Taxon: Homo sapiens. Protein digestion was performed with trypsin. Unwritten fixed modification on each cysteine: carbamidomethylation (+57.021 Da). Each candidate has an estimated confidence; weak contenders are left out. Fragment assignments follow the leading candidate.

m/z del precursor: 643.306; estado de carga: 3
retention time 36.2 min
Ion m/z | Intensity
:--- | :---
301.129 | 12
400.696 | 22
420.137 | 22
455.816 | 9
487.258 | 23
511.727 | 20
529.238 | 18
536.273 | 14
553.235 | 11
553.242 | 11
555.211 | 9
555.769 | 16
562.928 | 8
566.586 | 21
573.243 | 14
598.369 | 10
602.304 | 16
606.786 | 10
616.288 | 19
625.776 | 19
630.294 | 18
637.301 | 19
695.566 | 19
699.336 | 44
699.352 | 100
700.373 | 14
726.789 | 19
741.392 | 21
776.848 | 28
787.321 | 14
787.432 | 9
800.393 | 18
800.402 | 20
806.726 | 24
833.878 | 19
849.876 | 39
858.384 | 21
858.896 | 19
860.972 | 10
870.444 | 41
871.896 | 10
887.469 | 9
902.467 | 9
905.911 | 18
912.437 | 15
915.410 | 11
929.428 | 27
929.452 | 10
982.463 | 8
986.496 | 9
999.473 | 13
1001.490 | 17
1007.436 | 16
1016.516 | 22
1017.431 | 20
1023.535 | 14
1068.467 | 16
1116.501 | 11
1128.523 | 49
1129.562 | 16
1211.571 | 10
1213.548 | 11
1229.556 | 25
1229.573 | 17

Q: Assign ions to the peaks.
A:
602.304  y4
699.352  y5
800.393  y6
400.696  y6^2+
929.428  y7
776.848  y12^2+
858.384  y13^2+
741.392  b6
870.444  b7
999.473  b8
1128.523  b9
1229.573  b10
849.876  y13-NH3^2+
905.911  y14-H2O^2+
555.769  b9-H2O^2+
1211.571  b10-H2O
637.301  precursor-H2O^3+
529.238  internal-YHLD
553.242  internal-PY[+79.9663]LV

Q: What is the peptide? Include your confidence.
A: {"VIYHLDEEETPY[+79.9663]LVK": "99%"}

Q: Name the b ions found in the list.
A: b6, b7, b8, b9 and b10.

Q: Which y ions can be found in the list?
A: y4, y5, y6, y7, y12 and y13.

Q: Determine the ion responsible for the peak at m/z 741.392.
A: That's b6 at m/z 741.392, in other words the first 6 residues (VIYHLD), charge 1+.